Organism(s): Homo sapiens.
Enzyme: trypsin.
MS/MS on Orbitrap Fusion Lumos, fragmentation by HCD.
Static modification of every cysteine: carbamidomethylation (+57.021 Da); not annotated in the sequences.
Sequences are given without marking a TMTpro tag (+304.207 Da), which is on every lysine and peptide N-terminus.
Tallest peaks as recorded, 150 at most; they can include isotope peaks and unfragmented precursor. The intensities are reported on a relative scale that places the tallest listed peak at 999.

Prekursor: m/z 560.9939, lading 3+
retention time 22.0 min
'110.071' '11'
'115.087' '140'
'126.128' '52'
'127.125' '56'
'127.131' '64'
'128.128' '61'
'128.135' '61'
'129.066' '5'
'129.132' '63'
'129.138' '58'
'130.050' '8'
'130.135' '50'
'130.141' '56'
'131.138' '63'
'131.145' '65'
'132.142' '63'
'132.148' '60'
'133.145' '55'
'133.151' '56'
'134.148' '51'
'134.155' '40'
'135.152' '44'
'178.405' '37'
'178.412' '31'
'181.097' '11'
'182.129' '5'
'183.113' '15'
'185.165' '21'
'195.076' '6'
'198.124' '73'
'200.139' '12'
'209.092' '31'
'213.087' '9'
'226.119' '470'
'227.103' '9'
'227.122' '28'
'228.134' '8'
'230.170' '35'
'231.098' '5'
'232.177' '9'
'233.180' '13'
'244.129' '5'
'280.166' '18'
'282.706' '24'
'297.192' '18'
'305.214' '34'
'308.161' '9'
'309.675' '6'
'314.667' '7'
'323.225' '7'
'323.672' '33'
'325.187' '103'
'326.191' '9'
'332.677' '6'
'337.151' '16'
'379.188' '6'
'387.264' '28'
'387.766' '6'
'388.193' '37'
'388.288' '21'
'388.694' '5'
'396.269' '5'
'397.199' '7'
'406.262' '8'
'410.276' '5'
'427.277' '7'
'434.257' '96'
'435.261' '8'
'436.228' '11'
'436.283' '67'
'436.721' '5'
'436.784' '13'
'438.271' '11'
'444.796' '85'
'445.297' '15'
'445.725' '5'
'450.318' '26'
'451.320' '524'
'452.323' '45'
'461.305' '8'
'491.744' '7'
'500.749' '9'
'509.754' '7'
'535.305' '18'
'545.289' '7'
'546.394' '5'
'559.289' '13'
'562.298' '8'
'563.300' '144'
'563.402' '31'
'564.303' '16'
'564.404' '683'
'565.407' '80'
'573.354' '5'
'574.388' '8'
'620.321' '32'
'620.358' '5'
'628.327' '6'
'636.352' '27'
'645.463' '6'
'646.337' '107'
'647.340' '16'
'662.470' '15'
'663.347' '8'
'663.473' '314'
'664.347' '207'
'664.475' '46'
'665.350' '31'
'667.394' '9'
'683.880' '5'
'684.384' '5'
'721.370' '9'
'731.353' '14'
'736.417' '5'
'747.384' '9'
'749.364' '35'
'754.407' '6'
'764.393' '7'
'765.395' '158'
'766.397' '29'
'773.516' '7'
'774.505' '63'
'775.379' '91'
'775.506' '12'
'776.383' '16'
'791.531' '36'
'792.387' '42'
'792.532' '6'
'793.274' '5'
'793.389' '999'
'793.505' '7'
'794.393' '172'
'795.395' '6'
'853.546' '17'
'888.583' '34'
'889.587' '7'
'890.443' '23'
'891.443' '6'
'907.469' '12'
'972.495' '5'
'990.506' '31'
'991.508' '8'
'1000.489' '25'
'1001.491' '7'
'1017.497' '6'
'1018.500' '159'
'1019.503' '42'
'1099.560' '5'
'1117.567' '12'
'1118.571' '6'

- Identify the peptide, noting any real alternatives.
    EETEPQVLK - very strong, 99%

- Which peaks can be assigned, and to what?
  126.128: reporter, 127.125: reporter, 127.131: reporter, 128.128: reporter, 128.135: reporter, 129.132: reporter, 129.138: reporter, 130.135: reporter, 130.141: reporter, 131.138: reporter, 131.145: reporter, 132.142: reporter, 132.148: reporter, 133.145: reporter, 133.151: reporter, 134.148: reporter, 134.155: reporter, 135.152: reporter, 198.124: int. PQ-CO, 200.139: int. QV-CO, 209.092: int. EP-H2O, 213.087: int. ET-H2O, 226.119: int. PQ, 227.103: int. EP, 227.122: int. PQ isotope, 228.134: int. QV, 231.098: int. ET, 282.706: y2++, 305.214: cleaved tag, 325.187: int. PQV, 326.191: int. PQV isotope, 396.269: y4++, 406.262: a1+, 434.257: b1+, 435.261: b1+ isotope, 436.283: y5-NH3++, 436.784: y5-NH3++ isotope, 438.271: int. PQVL, 444.796: y5++, 445.297: y5++ isotope, 451.320: y1+, 452.323: y1+ isotope, 535.305: a2+, 545.289: b2-H2O+, 546.394: y2-H2O+, 563.300: b2+, 564.303: b2+ isotope, 564.404: y2+, 565.407: y2+ isotope, 636.352: a3+, 645.463: y3-H2O+, 646.337: b3-H2O+, 647.340: b3-H2O+ isotope, 663.473: y3+, 664.347: b3+, 664.475: y3+ isotope, 665.350: b3+ isotope, 765.395: a4+, 766.397: a4+ isotope, 773.516: y4-H2O+, 774.505: y4-NH3+, 775.379: b4-H2O+, 775.506: y4-NH3+ isotope, 776.383: b4-H2O+ isotope, 791.531: y4+, 792.532: y4+ isotope, 793.389: b4+, 794.393: b4+ isotope, 795.395: b4+ 2nd isotope, 888.583: y5+, 889.587: y5+ isotope, 890.443: b5+, 891.443: b5+ isotope, 990.506: a6+, 991.508: a6+ isotope, 1000.489: b6-H2O+, 1001.491: b6-H2O+ isotope, 1018.500: b6+, 1019.503: b6+ isotope, 1099.560: b7-H2O+, 1117.567: b7+, 1118.571: b7+ isotope

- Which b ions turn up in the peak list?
  b1, b2, b3, b4, b5, b6 and b7.

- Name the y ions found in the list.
  y1, y2, y3, y4 and y5.